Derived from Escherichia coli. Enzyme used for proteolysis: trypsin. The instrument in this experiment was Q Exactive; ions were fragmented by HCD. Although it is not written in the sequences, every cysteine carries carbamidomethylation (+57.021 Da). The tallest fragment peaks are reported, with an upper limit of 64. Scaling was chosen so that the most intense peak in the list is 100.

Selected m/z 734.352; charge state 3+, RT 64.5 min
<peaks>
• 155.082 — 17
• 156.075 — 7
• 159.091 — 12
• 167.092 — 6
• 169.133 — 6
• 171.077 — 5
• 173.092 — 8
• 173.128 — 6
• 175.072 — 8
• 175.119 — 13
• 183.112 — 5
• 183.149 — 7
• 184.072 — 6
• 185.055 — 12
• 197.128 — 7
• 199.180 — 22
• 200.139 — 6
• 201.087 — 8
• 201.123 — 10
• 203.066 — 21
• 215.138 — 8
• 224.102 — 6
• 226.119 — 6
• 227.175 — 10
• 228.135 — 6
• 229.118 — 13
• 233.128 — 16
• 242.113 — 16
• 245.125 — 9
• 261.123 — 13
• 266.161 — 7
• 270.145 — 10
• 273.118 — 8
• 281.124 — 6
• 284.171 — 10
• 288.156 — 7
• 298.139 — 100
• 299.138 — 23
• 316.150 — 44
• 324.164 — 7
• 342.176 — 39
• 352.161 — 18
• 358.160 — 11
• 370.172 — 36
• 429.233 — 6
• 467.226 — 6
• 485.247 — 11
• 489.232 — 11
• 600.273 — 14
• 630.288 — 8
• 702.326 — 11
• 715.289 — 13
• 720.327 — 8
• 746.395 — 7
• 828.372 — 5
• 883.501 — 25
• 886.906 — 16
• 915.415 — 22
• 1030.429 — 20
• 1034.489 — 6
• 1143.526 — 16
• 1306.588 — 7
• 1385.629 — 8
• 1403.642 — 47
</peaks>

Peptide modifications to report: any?
No.

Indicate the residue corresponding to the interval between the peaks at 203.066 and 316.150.
Spacing 113.084 -> leucine or isoleucine (L/I), residue mass 113.084.

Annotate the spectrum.
284.17 = y2, 485.25 = y4, 600.27 = y5, 915.42 = y8, 1143.53 = y10, 1306.59 = y11, 1403.64 = y12, 702.33 = y12++, 886.91 = y17++, 203.07 = b2, 316.15 = b3, 429.23 = b4, 266.16 = y2-H2O, 1385.63 = y12-H2O, 185.06 = b2-H2O, 298.14 = b3-H2O, 175.07 = a2, 288.16 = a3, 155.08 = internal PG, 173.13 = internal SL-CO, 183.11 = internal SL-H2O, 199.18 = internal LL-CO, 201.12 = internal SL, 224.10 = internal PGS-H2O, 226.12 = internal GAP, 227.18 = internal LL, 229.12 = internal LD, 233.13 = internal PY-CO, 242.11 = internal PGS, 261.12 = internal PY, 273.12 = internal GSGA, 370.17 = internal PGSGA, 467.23 = internal PGSGAP, 489.23 = internal PYLD

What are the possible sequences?
* DSLLPGSGAPYLDSLDDNSHK - confident

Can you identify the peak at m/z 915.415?
That's y8 at m/z 915.415, in other words the last 8 residues (SLDDNSHK), charge 1+.

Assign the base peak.
What appears at m/z 298.139 is b3-H2O, namely the first 3 residues (DSL), charge 1+ after loss of water.

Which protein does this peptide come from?
site-specific DNA-methyltransferase (adenine-specific) (Z5900, Q8XC72), residues 249 to 269 (not unique: other genes encoding it, 1).